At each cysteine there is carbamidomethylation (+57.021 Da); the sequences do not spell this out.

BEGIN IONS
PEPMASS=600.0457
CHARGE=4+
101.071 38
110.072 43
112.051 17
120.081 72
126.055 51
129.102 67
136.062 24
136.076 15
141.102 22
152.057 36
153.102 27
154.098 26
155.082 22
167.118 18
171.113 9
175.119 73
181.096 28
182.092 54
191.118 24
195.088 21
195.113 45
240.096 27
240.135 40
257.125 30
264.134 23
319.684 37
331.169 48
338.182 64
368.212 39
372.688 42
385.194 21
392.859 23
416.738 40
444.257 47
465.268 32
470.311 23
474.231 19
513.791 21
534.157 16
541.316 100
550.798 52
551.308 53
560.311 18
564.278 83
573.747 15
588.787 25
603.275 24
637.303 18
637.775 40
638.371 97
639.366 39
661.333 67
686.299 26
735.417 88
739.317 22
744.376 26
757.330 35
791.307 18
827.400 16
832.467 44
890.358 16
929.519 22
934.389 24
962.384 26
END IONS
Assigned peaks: 175.119 -> y1, 444.257 -> y4, 541.316 -> y5, 638.371 -> y6, 319.684 -> y6++, 735.417 -> y7, 368.212 -> y7++, 832.467 -> y8, 416.738 -> y8++, 929.519 -> y9, 465.268 -> y9++, 513.791 -> y10++, 791.307 -> b7, 890.358 -> b8, 573.747 -> b10++, 637.775 -> b11++, 686.299 -> b12++, 240.135 -> b2-H2O, 588.787 -> b11-H3PO4++, 534.157 -> internal-PGS(ph)PD, 101.071 -> Q immonium
Possible sequences:
1. KEPGS(ph)PDVQQQPPPPPPPPTAR 0.99
PTMs: phosphorylation on S5; Elemental formula: C103H162N29O35P; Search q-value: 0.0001; From protein: Uncharacterized protein (NCU00420, U9WH02)

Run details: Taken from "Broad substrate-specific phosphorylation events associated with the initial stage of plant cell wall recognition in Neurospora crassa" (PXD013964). The sample analysed here came from Neurospora crassa. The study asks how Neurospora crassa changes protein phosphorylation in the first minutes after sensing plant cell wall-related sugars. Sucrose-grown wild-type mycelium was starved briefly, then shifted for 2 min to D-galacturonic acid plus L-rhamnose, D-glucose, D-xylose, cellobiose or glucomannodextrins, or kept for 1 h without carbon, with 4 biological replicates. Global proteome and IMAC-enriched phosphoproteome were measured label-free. Experimental condition: strain: FGSC 2489; genotype: wild type; medium: Vogel's salts, pre-grown on 2% sucrose; treatment: D-glucose; dose: 2 mM; time: 2 minute; extract: IMAC phosphopeptide enrichment. Digestion: trypsin. Spectra from Q Exactive.